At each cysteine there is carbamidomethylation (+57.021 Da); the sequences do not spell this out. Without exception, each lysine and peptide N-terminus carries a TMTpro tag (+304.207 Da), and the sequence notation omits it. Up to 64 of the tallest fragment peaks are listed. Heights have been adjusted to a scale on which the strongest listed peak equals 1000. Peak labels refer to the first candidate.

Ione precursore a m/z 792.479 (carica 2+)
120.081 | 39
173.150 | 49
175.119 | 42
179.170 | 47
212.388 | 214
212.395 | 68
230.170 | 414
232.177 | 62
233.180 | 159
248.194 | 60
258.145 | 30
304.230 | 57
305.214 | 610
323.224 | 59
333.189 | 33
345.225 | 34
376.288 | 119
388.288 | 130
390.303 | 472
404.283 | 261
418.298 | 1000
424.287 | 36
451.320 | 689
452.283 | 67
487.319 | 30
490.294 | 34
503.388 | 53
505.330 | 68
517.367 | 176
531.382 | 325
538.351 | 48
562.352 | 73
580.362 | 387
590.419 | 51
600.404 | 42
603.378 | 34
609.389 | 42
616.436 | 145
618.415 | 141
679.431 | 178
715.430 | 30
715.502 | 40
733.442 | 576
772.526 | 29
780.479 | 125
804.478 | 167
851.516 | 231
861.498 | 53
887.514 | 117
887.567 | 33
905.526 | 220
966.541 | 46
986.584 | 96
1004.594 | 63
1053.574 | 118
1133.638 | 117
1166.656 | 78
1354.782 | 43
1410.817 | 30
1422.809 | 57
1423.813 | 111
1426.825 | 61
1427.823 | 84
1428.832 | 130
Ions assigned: 451.320 = y1 +K; 580.362 = y2 +E; 679.431 = y3 +V; 780.479 = y4 +T; 851.516 = y5 +A; 966.541 = y6 +D; 1053.574 = y7 +S; 1166.656 = y8 +L; 418.298 = b1 +L; 531.382 = b2 +L; 618.415 = b3 +S; 733.442 = b4 +D; 804.478 = b5 +A; 905.526 = b6 +T; 1004.594 = b7 +V; 1133.638 = b8 +E; 562.352 = y2-H2O; 600.404 = b3-H2O; 715.430 = b4-H2O; 887.514 = b6-H2O; 986.584 = b7-H2O; 390.303 = a1; 503.388 = a2; 590.419 = a3; 305.214 = intact tag
Candidate sequences:
#1 LLSDATVEK (prob. 99%)
Modified residues: only the fixed ones; Share of listed intensity explained: 65%; Taxon: Rattus norvegicus

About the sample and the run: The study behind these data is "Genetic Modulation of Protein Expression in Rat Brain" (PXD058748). Biological source: Rattus norvegicus. Recorded for this sample: material: whole brain. Protease used: trypsin. Which instrument and fragmentation? Orbitrap Fusion and HCD.